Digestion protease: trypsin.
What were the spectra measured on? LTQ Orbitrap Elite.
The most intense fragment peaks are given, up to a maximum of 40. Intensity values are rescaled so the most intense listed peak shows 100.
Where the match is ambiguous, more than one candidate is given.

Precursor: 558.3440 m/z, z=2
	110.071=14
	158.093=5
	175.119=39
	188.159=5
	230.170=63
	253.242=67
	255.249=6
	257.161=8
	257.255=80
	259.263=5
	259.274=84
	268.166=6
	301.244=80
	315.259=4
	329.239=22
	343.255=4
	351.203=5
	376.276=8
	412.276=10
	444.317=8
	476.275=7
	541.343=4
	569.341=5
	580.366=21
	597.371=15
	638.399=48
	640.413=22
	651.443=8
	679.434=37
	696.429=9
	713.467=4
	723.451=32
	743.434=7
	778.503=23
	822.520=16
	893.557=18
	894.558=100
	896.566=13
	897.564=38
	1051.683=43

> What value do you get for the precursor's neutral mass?
1114.673 Da, found by subtracting 1.00728 from the m/z and multiplying the difference by 2.

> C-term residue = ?
Arginine, written R.

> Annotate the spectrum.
{"a1": 301.24, "intact tag": 230.17, "y1": 175.12, "b5-CH4SO": 679.43, "y7-CH4SO": 723.45, "b6-CH4SO": 778.50, "y6": 640.41, "b1": 329.24, "b4-CH4SO": 580.37, "b2-CH4SO": 412.28, "y2-NH3": 257.16, "b2": 476.28, "b5": 743.43, "y1-NH3": 158.09}

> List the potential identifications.
(tmt)-VM(ox)PAVVVR
Estimated confidence: 99%

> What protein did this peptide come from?
Large ribosomal subunit protein uL14 (AM593_04477, A0A3R5Q2L8), residues 59 to 66.

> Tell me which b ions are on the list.
b1, b2 and b5.